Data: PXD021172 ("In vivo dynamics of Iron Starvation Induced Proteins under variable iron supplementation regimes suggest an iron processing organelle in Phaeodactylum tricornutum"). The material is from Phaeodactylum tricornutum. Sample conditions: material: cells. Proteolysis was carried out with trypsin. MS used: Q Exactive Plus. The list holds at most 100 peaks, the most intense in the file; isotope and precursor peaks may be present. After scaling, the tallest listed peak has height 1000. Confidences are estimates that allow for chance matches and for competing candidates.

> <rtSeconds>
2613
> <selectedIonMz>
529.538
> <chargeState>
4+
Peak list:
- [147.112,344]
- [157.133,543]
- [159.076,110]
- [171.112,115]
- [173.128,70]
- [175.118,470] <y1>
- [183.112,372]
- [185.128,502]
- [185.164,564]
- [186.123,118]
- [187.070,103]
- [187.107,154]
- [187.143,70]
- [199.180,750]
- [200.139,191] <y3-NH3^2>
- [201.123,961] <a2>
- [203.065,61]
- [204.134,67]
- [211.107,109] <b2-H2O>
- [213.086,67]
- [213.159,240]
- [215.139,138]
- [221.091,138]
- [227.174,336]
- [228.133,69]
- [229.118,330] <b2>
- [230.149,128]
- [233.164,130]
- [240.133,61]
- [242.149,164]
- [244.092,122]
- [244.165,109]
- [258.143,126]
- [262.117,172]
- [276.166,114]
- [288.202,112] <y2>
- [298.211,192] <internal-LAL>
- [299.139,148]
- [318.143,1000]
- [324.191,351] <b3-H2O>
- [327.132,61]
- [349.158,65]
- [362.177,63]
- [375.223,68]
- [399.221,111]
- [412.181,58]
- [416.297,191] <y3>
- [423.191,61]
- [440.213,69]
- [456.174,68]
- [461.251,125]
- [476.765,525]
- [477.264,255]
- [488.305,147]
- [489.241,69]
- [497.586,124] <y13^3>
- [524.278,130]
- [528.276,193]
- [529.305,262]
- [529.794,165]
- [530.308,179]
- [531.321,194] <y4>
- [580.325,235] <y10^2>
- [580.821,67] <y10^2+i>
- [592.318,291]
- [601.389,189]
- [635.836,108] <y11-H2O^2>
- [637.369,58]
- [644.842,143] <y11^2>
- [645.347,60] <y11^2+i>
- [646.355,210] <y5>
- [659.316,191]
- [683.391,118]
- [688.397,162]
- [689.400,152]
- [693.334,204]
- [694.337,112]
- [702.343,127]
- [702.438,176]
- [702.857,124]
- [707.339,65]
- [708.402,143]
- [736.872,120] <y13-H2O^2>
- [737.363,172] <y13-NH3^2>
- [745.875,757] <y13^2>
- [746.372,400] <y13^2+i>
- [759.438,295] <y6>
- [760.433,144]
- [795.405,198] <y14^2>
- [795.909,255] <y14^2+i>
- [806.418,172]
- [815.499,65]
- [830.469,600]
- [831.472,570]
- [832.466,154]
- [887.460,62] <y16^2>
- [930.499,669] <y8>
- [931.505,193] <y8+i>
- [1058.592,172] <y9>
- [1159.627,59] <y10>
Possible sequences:
#1 EVLALVSDETKGNIDDKIR (confidence 99%)
Modified residues: none
Calculated mass: 2114.1219 Da
Matched intensity: 35%
Bond coverage: 14 of 18
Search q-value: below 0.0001
Neutral mass: 2114.123 Da